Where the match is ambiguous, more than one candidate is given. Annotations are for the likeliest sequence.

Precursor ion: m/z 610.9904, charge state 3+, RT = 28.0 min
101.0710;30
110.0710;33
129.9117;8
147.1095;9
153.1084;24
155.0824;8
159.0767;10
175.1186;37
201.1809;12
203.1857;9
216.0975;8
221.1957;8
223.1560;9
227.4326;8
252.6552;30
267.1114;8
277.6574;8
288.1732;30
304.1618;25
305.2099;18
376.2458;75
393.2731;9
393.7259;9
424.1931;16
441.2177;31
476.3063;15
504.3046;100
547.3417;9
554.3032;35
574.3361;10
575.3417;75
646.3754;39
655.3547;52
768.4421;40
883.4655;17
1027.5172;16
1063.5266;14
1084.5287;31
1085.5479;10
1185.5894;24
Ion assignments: 175.1186 (y_1), 304.1618 (y_2), 441.2177 (y_3), 554.3032 (y_4), 277.6574 (y_4++), 655.3547 (y_5), 768.4421 (y_6), 883.4655 (y_7), 1027.5172 (y_9), 1084.5287 (y_10), 1185.5894 (y_11), 376.2458 (b_1), 504.3046 (b_2), 575.3417 (b_3), 646.3754 (b_4), 1063.5266 (b_9), 424.1931 (y_3-NH3), 476.3063 (a_2), 547.3417 (a_3), 159.0767 (internal TG), 216.0975 (internal TGG), 101.0710 (Imm-Q), 110.0710 (Imm-H), 305.2099 (intact tag)
Candidate sequences:
1. [+304.2054]-AQAATGGSDLTLHER (prob. 99%)
PTMs: an iTRAQ 8-plex tag on the N-terminus
Error: -2.4 ppm
Matched intensity: 79%
Bond coverage: 13 of 14
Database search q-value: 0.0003
Measured neutral mass: 1829.949 Da
Stretches of unproven order: G7-S8

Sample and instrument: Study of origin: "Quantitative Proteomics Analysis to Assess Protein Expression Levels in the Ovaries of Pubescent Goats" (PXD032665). The biological material was derived from Capra hircus. The sample: strain: Anhui white goat; material: ovary; itraq mix: prepubertal and pubertal ovaries. Enzyme: trypsin. Acquired on Q Exactive HF.